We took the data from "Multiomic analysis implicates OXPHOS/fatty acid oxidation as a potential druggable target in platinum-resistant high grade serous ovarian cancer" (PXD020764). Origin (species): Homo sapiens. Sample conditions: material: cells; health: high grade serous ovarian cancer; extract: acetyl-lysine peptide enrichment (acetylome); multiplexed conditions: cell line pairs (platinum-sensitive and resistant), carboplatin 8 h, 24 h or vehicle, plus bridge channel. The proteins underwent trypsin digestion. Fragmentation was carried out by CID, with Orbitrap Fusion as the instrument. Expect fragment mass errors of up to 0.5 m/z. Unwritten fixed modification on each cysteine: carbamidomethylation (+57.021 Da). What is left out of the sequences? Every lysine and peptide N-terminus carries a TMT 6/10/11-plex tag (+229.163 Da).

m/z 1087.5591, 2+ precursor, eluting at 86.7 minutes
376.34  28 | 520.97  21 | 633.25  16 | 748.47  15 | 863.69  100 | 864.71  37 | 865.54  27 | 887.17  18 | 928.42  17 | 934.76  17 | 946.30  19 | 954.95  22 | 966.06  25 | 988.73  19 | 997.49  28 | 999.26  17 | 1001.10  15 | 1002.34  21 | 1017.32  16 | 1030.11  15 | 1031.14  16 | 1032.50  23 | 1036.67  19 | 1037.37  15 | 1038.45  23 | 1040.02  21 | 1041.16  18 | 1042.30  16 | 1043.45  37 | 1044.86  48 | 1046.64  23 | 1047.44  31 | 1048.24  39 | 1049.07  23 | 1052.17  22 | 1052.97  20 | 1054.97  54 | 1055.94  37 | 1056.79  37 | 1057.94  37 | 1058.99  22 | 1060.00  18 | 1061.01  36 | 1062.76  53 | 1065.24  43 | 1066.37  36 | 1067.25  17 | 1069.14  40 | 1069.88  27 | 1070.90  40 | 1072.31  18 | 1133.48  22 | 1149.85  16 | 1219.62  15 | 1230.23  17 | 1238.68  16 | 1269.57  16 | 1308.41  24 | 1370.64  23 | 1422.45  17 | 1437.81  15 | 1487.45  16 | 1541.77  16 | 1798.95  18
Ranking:
1. GFGFVYFQNHDAADK (high, 90%)
PTMs: only the fixed ones
Chemical formula: C96[13C]8H146N22[15N]2O27
Calculated monoisotopic mass: 2173.0998 Da
Backbone bonds with an ion: 6 of 14
Taxon: Homo sapiens
Neutral mass: 2173.104 Da
Ions assigned:
y1 376.34
y4 633.25
y5 748.47
y7 999.26
b7 1047.44
y10 1437.81
b11 1541.77
b14 1798.95